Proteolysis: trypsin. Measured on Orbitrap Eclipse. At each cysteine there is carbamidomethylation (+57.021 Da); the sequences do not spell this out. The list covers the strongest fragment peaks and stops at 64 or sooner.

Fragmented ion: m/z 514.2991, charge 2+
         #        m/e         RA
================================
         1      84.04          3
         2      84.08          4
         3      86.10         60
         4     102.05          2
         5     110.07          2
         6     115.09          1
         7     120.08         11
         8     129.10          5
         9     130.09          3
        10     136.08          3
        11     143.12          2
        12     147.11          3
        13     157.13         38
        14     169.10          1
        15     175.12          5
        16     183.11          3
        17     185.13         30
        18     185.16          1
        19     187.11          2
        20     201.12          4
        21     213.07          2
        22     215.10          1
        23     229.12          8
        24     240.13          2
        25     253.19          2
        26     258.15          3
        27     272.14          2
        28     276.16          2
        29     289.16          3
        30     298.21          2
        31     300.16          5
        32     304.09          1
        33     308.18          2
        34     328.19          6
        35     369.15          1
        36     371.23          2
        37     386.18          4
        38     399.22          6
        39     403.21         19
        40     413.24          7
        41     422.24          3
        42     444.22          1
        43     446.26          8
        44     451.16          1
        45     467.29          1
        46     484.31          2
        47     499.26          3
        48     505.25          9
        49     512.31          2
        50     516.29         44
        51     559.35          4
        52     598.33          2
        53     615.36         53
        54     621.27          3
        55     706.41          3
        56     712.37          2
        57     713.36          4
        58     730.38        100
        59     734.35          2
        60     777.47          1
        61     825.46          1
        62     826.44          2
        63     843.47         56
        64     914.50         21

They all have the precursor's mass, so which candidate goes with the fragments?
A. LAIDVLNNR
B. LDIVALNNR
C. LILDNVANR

Candidate A: LAIDVLNNR.

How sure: near certain, 99%
Annotation:
* 175.12 = y1
* 289.16 = y2
* 403.21 = y3
* 516.29 = y4
* 615.36 = y5
* 308.18 = y5++
* 730.38 = y6
* 843.47 = y7
* 422.24 = y7++
* 914.50 = y8
* 185.13 = b2
* 298.21 = b3
* 413.24 = b4
* 512.31 = b5
* 272.14 = y2-NH3
* 386.18 = y3-NH3
* 499.26 = y4-NH3
* 598.33 = y5-NH3
* 712.37 = y6-H2O
* 713.36 = y6-NH3
* 825.46 = y7-H2O
* 826.44 = y7-NH3
* 157.13 = a2
* 484.31 = a5
* 187.11 = DV-CO internal
* 201.12 = ID-CO internal
* 215.10 = DV internal
* 229.12 = ID internal
* 300.16 = AID internal
* 328.19 = IDV internal
* 399.22 = AIDV internal
* 86.10 = Imm-L/I